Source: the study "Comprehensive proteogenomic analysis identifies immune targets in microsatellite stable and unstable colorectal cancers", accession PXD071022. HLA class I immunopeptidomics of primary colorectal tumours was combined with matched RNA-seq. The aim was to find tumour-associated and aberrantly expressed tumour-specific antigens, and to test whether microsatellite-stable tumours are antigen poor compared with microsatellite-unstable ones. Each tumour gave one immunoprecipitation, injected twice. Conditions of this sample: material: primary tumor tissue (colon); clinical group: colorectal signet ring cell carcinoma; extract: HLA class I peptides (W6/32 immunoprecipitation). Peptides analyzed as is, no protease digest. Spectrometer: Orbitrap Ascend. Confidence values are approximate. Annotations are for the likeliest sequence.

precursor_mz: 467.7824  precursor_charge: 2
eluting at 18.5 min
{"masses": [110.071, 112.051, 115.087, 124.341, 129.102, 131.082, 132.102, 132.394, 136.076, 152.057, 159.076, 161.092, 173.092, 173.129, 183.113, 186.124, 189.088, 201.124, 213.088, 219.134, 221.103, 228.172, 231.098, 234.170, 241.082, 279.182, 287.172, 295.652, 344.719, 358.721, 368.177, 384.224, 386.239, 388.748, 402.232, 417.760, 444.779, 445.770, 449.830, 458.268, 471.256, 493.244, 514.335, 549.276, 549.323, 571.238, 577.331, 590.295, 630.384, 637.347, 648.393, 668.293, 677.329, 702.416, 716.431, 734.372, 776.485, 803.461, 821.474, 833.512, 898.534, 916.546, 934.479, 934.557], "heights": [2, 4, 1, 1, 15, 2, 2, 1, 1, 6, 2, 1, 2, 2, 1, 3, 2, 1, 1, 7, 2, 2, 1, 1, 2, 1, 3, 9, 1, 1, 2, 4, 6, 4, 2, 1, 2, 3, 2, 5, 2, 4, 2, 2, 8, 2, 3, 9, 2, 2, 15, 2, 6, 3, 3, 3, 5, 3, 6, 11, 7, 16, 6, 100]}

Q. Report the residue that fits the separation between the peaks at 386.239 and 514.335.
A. gap=128.096; residue=lysine (K); residue mass=128.095

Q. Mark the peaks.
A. 132.102 is y(1) +L; 219.134 is y(2) +S; 549.323 is y(5) +KTT; 648.393 is y(6) +V; 776.485 is y(7) +K; 388.748 is y(7)(2+); 833.512 is y(8) +G; 159.076 is b(2) +TG; 287.172 is b(3) +K; 386.239 is b(4) +V; 514.335 is b(5) +K; 716.431 is b(7) +TT; 358.721 is b(7)(2+); 803.461 is b(8) +S; 402.232 is b(8)(2+); 201.124 is y(2)-H2O; 630.384 is y(6)-H2O; 131.082 is a(2); 934.557 is p

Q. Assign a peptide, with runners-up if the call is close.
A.
* TGKVKTTSL, firm

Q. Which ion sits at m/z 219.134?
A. The ion observed at m/z 219.134 is y(2). It represents the last 2 residues (SL), charge 1+.